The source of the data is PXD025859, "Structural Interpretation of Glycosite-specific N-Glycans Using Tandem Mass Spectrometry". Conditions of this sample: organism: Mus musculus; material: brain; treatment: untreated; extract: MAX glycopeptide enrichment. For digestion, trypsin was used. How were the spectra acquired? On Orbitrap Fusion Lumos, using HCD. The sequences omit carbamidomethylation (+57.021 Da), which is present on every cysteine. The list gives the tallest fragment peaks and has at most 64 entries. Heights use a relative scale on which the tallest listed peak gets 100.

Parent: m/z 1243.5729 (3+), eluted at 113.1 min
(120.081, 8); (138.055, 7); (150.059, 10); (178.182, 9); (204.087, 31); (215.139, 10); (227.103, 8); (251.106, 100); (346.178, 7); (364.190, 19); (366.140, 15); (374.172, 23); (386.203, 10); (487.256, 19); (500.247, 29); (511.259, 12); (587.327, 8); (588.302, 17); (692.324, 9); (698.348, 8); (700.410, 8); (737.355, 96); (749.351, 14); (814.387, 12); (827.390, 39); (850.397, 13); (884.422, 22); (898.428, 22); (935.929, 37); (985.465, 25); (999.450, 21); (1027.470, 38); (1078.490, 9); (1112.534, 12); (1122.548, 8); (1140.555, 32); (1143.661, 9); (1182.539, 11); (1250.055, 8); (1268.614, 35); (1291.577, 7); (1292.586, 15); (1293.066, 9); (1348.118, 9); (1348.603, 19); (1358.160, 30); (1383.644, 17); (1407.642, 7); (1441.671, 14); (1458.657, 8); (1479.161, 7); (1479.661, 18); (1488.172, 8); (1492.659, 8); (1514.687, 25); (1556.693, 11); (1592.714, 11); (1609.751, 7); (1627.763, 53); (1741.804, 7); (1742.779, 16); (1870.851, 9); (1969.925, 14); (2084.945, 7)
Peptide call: SLGQNPTEAELQDM(ox)VGEVDADGSGTIDFPEFLSLM 0.75; else SLGQNPTEAELQDMVGEVDADGSGTIDFP(ox)EFLSLM 0.10; else SLGQNPTEAELQDMVGEVDADGSGTIDFPEFLSLM(ox) 0.05
Ions assigned (best match): imm F at 120.081 | y1 at 150.059 | int. FPE at 374.172 | b4 at 386.203 | int. PEFL at 487.256 | b5 at 500.247 | b7 at 698.348 | b8 at 827.390 | b9 at 898.428 | b10 at 1027.470 | b11-H2O at 1122.548 | b11 at 1140.555 | b12 at 1268.614 | b13 at 1383.644